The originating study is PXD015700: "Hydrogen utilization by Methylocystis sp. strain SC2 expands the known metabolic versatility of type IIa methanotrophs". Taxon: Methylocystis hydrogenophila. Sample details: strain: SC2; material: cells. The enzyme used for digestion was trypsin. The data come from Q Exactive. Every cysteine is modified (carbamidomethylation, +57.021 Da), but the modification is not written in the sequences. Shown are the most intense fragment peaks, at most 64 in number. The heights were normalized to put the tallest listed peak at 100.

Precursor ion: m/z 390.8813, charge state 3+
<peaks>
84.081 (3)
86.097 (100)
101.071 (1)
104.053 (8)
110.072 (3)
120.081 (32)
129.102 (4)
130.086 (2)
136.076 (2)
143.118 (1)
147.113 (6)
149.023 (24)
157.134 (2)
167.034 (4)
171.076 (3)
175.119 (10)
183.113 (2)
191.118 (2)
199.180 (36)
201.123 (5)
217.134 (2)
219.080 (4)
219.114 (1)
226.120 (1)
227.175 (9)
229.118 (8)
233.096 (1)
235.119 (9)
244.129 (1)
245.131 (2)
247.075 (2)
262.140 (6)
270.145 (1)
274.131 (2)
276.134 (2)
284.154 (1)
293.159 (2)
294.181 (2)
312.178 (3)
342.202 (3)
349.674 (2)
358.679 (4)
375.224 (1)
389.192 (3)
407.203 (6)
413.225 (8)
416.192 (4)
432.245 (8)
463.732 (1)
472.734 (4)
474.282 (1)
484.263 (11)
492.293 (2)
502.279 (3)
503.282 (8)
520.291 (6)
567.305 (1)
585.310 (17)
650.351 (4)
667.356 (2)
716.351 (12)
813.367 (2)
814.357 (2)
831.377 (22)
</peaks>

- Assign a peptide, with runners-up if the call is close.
  - LLIDMTATHR, high

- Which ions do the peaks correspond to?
  86.097 = L/I immonium, 104.053 = M immonium, 110.072 = H immonium, 175.119 = y1+, 199.180 = a2+, 201.123 = int. ID-CO, 219.080 = int. DM-CO, 227.175 = b2+, 229.118 = int. ID, 233.096 = int. MT, 247.075 = int. DM, 284.154 = y5-H2O++, 293.159 = y5++, 312.178 = y2+, 342.202 = int. LID, 349.674 = y6-H2O++, 358.679 = y6++, 413.225 = y3+, 416.192 = y7++, 463.732 = y8-H2O++, 472.734 = y8++, 484.263 = y4+, 567.305 = y5-H2O+, 585.310 = y5+, 716.351 = y6+, 813.367 = y7-H2O+, 814.357 = y7-NH3+, 831.377 = y7+

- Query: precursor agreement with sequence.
  m/z calculated: 390.8815. Resulting error: -0.5 ppm.

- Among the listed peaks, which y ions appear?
  y1, y2, y3, y4, y5, y6, y7 and y8.